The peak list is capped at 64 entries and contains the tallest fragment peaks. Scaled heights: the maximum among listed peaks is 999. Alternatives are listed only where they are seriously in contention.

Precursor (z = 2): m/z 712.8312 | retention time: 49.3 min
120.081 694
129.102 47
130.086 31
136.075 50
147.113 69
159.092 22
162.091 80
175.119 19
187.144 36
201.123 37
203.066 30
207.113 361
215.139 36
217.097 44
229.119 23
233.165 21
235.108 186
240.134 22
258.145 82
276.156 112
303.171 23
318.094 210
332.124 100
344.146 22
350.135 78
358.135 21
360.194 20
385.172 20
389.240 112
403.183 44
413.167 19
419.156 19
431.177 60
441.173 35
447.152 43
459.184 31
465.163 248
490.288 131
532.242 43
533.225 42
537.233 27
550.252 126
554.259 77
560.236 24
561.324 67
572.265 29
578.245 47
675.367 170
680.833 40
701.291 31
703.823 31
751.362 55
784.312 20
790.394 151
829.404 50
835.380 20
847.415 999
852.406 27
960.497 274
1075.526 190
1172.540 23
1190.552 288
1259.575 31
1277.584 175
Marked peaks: y_1 +K = 147.11, y_2 +E = 276.16, y_3 +I = 389.24, y_4 +T = 490.29, y_5 +A = 561.32, y_6 +N = 675.37, y_7 +D = 790.39, y_8 +G = 847.42, y_9 +L = 960.50, y_10 +D = 1075.53, y_11 +D = 1190.55, y_12 +S = 1277.58, b_2 +FS = 235.11, b_3 +D = 350.14, b_4 +D = 465.16, b_5 +L = 578.25, y_1-H2O = 129.10, y_1-NH3 = 130.09, y_2-H2O = 258.15, y_8-H2O = 829.40, y_11-H2O = 1172.54, y_12-H2O = 1259.58, b_2-H2O = 217.10, b_3-H2O = 332.12, b_4-H2O = 447.15, b_5-H2O = 560.24, a_2 = 207.11, a_5 = 550.25, prec-H2O²⁺ = 703.82, int(TI-CO) = 187.14, int(DL-CO) = 201.12, int(SD) = 203.07, int(TI) = 215.14, int(DL) = 229.12, int(SDD) = 318.09, int(DDL) = 344.15, int(GDNA) = 358.14, int(SDDL) = 431.18, F immonium = 120.08
Proposed peptide: FSDDLGDNATIEK (99%)
Modifications: none | Theoretical neutral mass: 1423.6467 Da | Bond coverage: 12 of 12 | From protein: PsbP domain-containing protein 4 (KIW84_052493, A0A9D4WMT5) | Protein positions: 170-182 | Protein's organism: Pisum sativum | Precursor neutral mass: 1423.648 Da

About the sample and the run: Origin (species): Lathyrus oleraceus. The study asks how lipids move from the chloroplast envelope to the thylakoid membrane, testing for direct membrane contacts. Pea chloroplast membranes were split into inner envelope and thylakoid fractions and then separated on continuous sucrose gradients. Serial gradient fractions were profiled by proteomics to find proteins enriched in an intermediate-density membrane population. Protein digestion was performed with trypsin. Instrument used: Orbitrap Eclipse.